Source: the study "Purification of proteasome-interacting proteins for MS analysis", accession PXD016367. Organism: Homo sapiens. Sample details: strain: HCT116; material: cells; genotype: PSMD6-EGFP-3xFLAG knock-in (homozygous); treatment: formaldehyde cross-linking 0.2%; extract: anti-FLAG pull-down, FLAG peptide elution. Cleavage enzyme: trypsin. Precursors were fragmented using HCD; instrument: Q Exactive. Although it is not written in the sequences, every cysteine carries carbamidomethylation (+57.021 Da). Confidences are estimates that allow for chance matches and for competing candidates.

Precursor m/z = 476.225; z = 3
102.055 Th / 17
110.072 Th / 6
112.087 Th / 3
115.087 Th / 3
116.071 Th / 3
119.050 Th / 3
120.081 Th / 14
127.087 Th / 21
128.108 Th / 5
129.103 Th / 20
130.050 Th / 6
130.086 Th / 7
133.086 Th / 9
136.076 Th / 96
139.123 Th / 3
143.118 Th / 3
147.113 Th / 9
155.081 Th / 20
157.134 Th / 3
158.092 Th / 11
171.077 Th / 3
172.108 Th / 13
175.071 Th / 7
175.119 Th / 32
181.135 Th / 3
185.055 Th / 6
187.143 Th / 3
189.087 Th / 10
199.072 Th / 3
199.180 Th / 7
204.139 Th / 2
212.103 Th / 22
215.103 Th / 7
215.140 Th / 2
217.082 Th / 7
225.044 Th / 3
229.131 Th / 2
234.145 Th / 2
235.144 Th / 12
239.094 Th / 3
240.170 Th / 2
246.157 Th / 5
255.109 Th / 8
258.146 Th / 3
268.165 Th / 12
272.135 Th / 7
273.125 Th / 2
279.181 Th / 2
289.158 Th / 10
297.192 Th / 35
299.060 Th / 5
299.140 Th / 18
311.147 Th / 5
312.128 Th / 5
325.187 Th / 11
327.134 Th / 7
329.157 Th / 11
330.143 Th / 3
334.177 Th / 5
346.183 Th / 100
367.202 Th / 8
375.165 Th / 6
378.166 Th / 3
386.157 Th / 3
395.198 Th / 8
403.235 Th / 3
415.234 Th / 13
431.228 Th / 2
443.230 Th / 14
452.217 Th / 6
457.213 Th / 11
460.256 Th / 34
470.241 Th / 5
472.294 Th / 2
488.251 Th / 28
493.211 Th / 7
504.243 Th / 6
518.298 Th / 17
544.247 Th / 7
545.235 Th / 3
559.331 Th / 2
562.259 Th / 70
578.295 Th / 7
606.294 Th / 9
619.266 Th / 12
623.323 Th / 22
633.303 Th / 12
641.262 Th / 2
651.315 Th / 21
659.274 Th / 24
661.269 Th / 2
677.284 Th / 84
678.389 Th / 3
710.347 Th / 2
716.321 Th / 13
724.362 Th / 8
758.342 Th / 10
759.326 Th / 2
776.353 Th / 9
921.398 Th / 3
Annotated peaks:
y3 346.18
Y immonium 136.08
y6 677.28
y5 562.26
a4 297.19
a5 460.26
y1 175.12
b5 488.25
y6-H2O 659.27
a6 623.32
b3 212.10
a2 127.09
b6 651.32
b2 155.08
int(YY-CO) 299.14
E immonium 102.06
b6-H2O 633.30
int(PGL) 268.17
b4 325.19
y3-NH3 329.16
y4-H2O 457.21
y1-NH3 158.09
int(SE-CO) 189.09
y7-H2O 758.34
y7 776.35
int(SE) 217.08
int(VD) 215.10
y2-NH3 272.14
y5-H2O 544.25
int(YY) 327.13
b5-H2O 470.24
int(GLY) 334.18
int(SE-H2O) 199.07
R-NH3 immonium 112.09
int(YVD) 378.17
y5-NH3 545.24
y8-H2O 921.40
y6-H2O++ 330.14
int(PGLY) 431.23
y7-NH3 759.33
First choice: GPGLYYVDSEGNR
Estimated confidence: 99%
Modified residues: none
Monoisotopic mass: 1425.6525 Da
Explained intensity: 69%
Cleavages seen: 9 of 12
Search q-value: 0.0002
Protein: Proteasome subunit beta type-5 (PSMB5, P28074)
Protein positions: 167-179
Residues whose order the peaks leave open: G1-P2, S9-E10, G11-N12